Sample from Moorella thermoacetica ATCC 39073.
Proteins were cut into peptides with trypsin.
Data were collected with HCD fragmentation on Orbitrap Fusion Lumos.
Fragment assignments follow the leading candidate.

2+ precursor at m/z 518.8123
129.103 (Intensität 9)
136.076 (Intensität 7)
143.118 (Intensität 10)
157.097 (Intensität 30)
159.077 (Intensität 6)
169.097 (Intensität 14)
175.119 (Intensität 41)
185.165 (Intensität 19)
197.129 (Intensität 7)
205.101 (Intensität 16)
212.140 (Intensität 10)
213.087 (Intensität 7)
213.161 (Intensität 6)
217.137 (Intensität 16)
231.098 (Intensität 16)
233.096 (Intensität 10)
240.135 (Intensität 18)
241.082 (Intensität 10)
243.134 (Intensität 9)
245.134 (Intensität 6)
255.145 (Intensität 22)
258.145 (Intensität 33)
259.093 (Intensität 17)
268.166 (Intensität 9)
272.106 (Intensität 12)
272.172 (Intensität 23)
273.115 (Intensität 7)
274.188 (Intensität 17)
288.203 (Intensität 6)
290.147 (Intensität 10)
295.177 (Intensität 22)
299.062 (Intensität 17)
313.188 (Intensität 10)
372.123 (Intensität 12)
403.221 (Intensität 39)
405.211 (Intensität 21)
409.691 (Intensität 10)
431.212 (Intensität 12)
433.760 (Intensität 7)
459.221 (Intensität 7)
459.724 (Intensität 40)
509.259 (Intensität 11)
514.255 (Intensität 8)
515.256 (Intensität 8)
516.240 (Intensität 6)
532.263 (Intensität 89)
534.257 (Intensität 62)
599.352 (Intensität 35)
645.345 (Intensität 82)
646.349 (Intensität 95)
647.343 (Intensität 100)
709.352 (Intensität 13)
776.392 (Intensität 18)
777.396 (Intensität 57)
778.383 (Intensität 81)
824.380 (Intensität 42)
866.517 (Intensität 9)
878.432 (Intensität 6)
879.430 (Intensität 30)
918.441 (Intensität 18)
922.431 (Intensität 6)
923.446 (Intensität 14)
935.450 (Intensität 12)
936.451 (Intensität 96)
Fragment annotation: y1 at 175.12; y5 at 599.35; a2 at 143.12; y2 at 290.15; b3 at 268.17; y8 at 866.52; y8++ at 433.76
Peptide call: AVPAVPVIDR
P(correct): 75%
Not ruled out: other (prob. 25%)